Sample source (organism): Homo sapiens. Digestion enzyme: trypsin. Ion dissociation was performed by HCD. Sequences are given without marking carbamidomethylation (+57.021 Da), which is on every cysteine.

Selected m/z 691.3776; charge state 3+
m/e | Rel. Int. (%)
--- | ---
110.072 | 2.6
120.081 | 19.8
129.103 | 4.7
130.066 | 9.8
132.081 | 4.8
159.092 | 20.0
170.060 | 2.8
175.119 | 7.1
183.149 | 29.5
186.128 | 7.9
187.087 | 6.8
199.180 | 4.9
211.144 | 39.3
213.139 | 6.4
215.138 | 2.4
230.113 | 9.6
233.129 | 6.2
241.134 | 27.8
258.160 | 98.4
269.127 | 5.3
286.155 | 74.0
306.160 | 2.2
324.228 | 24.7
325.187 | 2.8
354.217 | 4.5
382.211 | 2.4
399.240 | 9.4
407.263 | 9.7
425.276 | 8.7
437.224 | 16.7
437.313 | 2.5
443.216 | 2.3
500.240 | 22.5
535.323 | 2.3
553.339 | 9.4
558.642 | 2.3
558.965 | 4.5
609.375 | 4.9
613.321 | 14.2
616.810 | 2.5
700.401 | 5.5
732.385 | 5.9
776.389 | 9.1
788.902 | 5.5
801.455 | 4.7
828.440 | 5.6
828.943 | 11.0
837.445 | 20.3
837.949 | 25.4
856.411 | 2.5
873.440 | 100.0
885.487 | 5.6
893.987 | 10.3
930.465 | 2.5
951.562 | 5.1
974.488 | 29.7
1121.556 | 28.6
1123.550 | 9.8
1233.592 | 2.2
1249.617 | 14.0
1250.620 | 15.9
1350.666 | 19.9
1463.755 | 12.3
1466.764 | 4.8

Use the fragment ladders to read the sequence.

Precursor: m/z 691.3776; charge: 3+; neutral mass: 2071.111 Da.

y ions: C-terminus first, starting mass water plus a proton (19.018):
y1 175.119: +156.101 = R
y2 306.160: +131.041 = M
y3 443.216: +137.056 = H
y4 500.240: +57.024 = G
y5 613.321: +113.081 = L/I
y6 776.389: +163.068 = Y
y7 873.440: +97.051 = P
y8 974.488: +101.048 = T
y9 1121.556: +147.068 = F
y10 1249.617: +128.061 = Q
y11 1350.666: +101.049 = T
y12 1463.755: +113.089 = L/I
Step from the last y ion to MH+: 608.36 = a gap (residues unknown)

b ions read from the N-terminal end; the starting point is a proton (1.007):
b2 286.155: +285.148 = tentatively E + R, or V + W, order unknown
b3 399.240: +113.085 = L/I
b5 609.375: +210.135 = tentatively L/I + P, order unknown
b? 951.562: +342.187 = tentatively R + W, order unknown

Combined: <gap 285.148>L<gap 210.135>LTQFTPYLGHMR. These steps give only the mass of each gap. L = Leu or Ile.

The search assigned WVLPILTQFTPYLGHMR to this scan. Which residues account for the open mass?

285.148 = WV (calculated 285.148)
210.135 = PI (calculated 210.137)
Total: 2071.108 Da calculated, 2071.111 Da from the precursor.

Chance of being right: 0.99
Interpreted peaks:
immonium H 110.072
immonium F 120.081
immonium W 159.092
y1 175.119
int. LP-28 183.149
int. LP 211.144
int. LT 215.138
int. TQ 230.113
a2 258.160
b2 286.155
y2 306.160
int. LPI 324.228
b3 399.240
int. PILT 425.276
y7^2+ 437.224
int. LPIL 437.313
y3 443.216
y4 500.240
b5 609.375
y5 613.321
int. PILTQF 700.401
y12^2+ 732.385
y6 776.389
y14-18^2+ 828.440
y14-18^2+ M+1 828.943
y14^2+ 837.445
y14^2+ M+1 837.949
y7-17 856.411
y7 873.440
y15^2+ 893.987
b8 951.562
y8 974.488
y9 1121.556
y10 1249.617
y10 M+1 1250.620
y11 1350.666
y12 1463.755